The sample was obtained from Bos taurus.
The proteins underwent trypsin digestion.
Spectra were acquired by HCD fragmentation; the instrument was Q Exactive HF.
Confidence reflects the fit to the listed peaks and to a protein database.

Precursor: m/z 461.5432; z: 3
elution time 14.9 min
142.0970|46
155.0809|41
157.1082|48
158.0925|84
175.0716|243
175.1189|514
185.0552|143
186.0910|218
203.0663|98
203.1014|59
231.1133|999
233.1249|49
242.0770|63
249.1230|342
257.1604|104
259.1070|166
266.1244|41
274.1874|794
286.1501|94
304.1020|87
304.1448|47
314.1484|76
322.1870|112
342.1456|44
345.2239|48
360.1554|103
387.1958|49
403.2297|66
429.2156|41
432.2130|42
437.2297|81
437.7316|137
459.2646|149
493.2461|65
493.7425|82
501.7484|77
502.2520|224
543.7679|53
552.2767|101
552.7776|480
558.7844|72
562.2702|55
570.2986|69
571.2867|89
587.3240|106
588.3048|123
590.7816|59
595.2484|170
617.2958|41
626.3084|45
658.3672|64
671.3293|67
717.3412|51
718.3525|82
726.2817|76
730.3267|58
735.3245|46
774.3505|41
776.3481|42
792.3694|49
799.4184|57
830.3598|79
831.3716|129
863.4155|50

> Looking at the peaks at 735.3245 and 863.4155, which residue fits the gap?
The gap amounts to 128.0910; the matching residue is lysine (K) at residue mass 128.0950.

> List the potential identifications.
DSGPYKM[Oxidation]EHFR
Match confidence: near certain, 99%

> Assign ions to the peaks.
ion	m/z
y(1)	175.1189
y(2)	322.1870
y(5)	735.3245
y(6)	863.4155
y(6)^2+	432.2130
y(8)^2+	562.2702
y(9)^2+	590.7816
b(2)	203.0663
y(1)-H2O	157.1082
y(1)-NH3	158.0925
y(5)-CH4SO	671.3293
y(6)-CH4SO	799.4184
y(9)-CH4SO^2+	558.7844
b(2)-H2O	185.0552
b(3)-H2O	242.0770
a(2)	175.0716

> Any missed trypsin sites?
Cleavage was missed after K6, for a total of 1.

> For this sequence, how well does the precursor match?
m/z (calc) = 461.5434; error = -0.5 ppm.

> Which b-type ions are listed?
b2.